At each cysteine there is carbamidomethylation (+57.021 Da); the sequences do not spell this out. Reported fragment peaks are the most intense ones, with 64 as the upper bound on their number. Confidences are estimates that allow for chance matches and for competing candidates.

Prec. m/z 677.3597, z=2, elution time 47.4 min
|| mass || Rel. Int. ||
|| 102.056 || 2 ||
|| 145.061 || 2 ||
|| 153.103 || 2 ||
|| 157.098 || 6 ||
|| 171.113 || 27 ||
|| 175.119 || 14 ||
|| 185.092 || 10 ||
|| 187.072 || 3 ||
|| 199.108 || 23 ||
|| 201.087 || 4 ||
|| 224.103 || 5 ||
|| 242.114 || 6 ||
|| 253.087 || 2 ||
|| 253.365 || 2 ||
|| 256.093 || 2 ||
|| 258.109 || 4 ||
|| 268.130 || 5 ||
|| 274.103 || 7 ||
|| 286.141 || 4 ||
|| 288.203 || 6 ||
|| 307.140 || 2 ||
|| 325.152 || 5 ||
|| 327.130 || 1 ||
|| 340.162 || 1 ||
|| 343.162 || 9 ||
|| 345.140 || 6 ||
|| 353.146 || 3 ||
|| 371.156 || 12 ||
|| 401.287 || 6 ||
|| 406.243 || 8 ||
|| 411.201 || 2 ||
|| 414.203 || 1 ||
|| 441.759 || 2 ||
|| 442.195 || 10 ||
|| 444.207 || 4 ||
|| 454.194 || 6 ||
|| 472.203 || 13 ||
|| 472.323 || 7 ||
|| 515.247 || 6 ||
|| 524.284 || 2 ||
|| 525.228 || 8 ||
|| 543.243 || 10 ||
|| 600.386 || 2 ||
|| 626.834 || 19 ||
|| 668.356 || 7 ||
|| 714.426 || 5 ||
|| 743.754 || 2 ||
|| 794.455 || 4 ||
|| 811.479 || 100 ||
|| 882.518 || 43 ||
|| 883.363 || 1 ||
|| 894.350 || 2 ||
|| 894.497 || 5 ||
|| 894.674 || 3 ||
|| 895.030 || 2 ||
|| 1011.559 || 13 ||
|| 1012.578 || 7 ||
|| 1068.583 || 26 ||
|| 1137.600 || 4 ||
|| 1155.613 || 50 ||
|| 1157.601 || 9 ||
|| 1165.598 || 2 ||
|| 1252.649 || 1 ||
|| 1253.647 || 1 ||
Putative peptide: TPSGEAPNQALLR (0.99)
Modified residues: none | Chemical formula: C57H96N18O20 | Bonds covered: 12 of 12 | From protein: Epidermal growth factor receptor (EGFR, P00533) | Protein positions: 693-705 | Protein's organism: Homo sapiens | Observed mass: 1352.705 Da
Explained peaks: {"811.479": "y_7", "1155.613": "y_11", "882.518": "y_8", "171.113": "a_2", "1068.583": "y_10", "199.108": "b_2", "626.834": "y_12++", "175.119": "y_1", "472.203": "b_5", "1011.559": "y_9", "371.156": "internal PSGE", "442.195": "internal PSGEA", "543.243": "b_6", "185.092": "internal PS", "343.162": "b_4", "525.228": "b_6-H2O", "406.243": "y_7++", "274.103": "internal SGE", "472.323": "y_4", "668.356": "parent-H2O++", "157.098": "internal PS-CO", "242.114": "internal PSG", "515.247": "a_6", "454.194": "b_5-H2O", "401.287": "y_3", "288.203": "y_2", "345.140": "internal SGEA", "714.426": "y_6", "224.103": "internal PSG-H2O", "268.130": "b_3-H2O", "325.152": "b_4-H2O", "201.087": "internal EA", "794.455": "y_7-NH3", "1137.600": "y_11-H2O", "286.141": "b_3", "444.207": "a_5", "258.109": "internal GEA", "187.072": "internal GE", "145.061": "internal SG", "102.056": "imm(E)", "600.386": "y_5", "441.759": "y_8++", "256.093": "internal SGE-H2O", "411.201": "internal APNQ", "524.284": "internal PNQAL", "340.162": "internal PNQ"}

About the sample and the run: This sample is of Homo sapiens origin. Spectra were acquired by HCD fragmentation.